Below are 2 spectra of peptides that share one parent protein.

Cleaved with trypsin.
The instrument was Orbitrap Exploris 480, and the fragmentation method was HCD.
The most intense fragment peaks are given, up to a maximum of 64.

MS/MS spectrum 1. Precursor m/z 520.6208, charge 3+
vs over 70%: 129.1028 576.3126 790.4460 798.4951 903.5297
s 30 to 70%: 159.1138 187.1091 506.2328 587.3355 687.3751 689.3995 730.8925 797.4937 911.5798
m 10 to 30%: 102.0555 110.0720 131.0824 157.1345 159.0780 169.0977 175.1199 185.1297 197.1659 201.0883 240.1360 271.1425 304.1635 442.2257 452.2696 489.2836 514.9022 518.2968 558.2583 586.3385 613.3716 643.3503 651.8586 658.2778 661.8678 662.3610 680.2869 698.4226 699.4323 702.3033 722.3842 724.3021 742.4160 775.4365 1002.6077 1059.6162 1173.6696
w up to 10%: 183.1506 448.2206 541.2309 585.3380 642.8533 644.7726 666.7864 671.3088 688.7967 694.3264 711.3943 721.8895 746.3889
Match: VSAENGVLTISGERK (confidence 99%)
Fragment matches:
- 102.0555: imm E
- 129.1028: y1-H2O+
- 131.0824: int. SA-CO
- 159.0780: int. SA
- 159.1138: a2+
- 169.0977: b2-H2O+
- 187.1091: b2+
- 201.0883: int. AE
- 240.1360: b3-H2O+
- 271.1425: int. NGV
- 452.2696: y8++
- 489.2836: y4+
- 541.2309: b6-NH3+
- 558.2583: b6+
- 576.3126: y5+
- 587.3355: y11++
- 642.8533: y12-H2O++
- 643.3503: y12-NH3++
- 651.8586: y12++
- 687.3751: y13++
- 689.3995: y6+
- 721.8895: y14-H2O++
- 722.3842: y14-NH3++
- 730.8925: y14++
- 790.4460: y7+
- 903.5297: y8+
- 1002.6077: y9+
- 1059.6162: y10+
- 1173.6696: y11+

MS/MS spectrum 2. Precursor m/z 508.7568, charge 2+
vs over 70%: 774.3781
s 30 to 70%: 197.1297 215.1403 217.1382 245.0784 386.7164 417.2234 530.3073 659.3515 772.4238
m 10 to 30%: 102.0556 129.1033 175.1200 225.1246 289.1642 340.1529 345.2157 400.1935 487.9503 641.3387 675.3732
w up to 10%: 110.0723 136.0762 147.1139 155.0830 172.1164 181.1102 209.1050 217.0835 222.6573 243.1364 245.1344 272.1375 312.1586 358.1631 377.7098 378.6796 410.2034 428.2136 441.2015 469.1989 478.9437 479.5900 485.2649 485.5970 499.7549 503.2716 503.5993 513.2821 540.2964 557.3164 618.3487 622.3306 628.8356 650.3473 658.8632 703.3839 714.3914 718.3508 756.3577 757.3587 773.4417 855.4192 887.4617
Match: ELDELQNR (confidence 99%)
Fragment matches:
- 102.0556: a1+
- 175.1200: y1+
- 215.1403: a2+
- 217.0835: int. DE-CO
- 225.1246: b2-H2O+
- 243.1364: b2+
- 245.0784: int. DE
- 272.1375: y2-NH3+
- 289.1642: y2+
- 340.1529: b3-H2O+
- 358.1631: b3+
- 400.1935: y3-NH3+
- 417.2234: y3+
- 469.1989: b4-H2O+
- 499.7549: precursor-H2O++
- 513.2821: y4-NH3+
- 530.3073: y4+
- 641.3387: y5-H2O+
- 659.3515: y5+
- 757.3587: y6-NH3+
- 774.3781: y6+
- 887.4617: y7+
Looks chimeric with: MLPGSSVPTK (2+, m/z 508.78): y1+ 147.1139, b2+ 245.1344, y3+ 345.2157, y6+ 618.3487, y7+ 675.3732, y8+ 772.4238

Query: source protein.
Hsp20/alpha crystallin family protein (C3Y92_06050, A0A4P6HJQ2, Solidesulfovibrio carbinolicus).

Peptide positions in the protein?
ELDELQNR (12-19), VSAENGVLTISGERK (74-88).

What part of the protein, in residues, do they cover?
A total of 23 of 152 residues (15%).